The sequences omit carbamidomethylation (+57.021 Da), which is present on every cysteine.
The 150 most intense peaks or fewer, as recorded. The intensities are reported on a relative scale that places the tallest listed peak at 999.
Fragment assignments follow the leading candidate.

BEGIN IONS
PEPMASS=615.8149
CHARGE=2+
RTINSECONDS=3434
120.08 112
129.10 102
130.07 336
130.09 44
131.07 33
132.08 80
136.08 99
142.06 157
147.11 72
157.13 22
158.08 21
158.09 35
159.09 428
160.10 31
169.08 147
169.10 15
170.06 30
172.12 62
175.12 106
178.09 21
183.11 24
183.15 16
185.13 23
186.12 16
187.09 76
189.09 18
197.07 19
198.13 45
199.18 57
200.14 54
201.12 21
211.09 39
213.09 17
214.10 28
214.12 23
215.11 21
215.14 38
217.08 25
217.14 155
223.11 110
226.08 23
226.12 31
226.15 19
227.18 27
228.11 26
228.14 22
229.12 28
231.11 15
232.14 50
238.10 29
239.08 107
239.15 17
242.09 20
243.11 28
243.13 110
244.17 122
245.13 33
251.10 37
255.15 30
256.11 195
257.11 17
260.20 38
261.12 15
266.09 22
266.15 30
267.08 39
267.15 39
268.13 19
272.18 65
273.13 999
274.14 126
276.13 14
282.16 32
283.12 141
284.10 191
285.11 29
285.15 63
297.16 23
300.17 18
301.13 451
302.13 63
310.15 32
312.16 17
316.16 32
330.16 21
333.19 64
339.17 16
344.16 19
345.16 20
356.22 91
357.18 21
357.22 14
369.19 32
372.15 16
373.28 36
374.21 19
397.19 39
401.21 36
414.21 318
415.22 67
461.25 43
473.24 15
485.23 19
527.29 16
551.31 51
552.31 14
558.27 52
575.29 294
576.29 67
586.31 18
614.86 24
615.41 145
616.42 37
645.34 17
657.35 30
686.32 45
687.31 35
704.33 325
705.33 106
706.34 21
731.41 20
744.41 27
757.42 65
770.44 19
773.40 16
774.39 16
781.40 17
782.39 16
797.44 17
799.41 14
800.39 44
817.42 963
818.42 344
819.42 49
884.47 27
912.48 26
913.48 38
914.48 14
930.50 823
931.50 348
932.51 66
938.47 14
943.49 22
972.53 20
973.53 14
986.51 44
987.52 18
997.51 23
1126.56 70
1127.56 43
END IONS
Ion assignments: 175.12 -> y1+, 232.14 -> y2+, 333.19 -> y3+, 461.25 -> y4+, 575.29 -> y5+, 704.33 -> y6+, 817.42 -> y7+, 930.50 -> y8+, 301.13 -> b2+, 414.21 -> b3+, 158.09 -> y1-NH3+, 215.11 -> y2-NH3+, 316.16 -> y3-NH3+, 558.27 -> y5-NH3+, 686.32 -> y6-H2O+, 687.31 -> y6-NH3+, 344.16 -> y6-NH3++, 799.41 -> y7-H2O+, 800.39 -> y7-NH3+, 912.48 -> y8-H2O+, 913.48 -> y8-NH3+, 283.12 -> b2-H2O+, 284.10 -> b2-NH3+, 397.19 -> b3-NH3+, 273.13 -> a2+, 199.18 -> IL-CO internal, 215.14 -> LE-CO internal, 227.18 -> IL internal, 243.11 -> NQ internal, 243.13 -> LE internal, 272.18 -> WI-CO internal, 300.17 -> WI internal, 339.17 -> LEN-H2O internal, 356.22 -> ILE internal, 357.18 -> LEN internal, 372.15 -> ENQ internal, 485.23 -> LENQ internal, 159.09 -> W immonium, 160.10 -> W immonium M+1, 274.14 -> a2+ M+1, 285.11 -> b2-NH3+ M+1, 302.13 -> b2+ M+1, 357.22 -> ILE internal M+1, 415.22 -> b3+ M+1, 576.29 -> y5+ M+1, 705.33 -> y6+ M+1, 706.34 -> y6+ M+2, 818.42 -> y7+ M+1, 819.42 -> y7+ M+2, 914.48 -> y8-NH3+ M+1, 931.50 -> y8+ M+1, 932.51 -> y8+ M+2
Putative peptide: NWILENQTGR 99%
Modified residues: none; Error: -0.0 ppm; Bond coverage: 8 of 9

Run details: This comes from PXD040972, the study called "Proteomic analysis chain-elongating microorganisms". Sample details: organism: Clostridium kluyveri-dominated enrichment culture; material: cell pellet; medium: mineral medium. Digestion enzyme: trypsin. Which instrument and fragmentation? Q Exactive and HCD.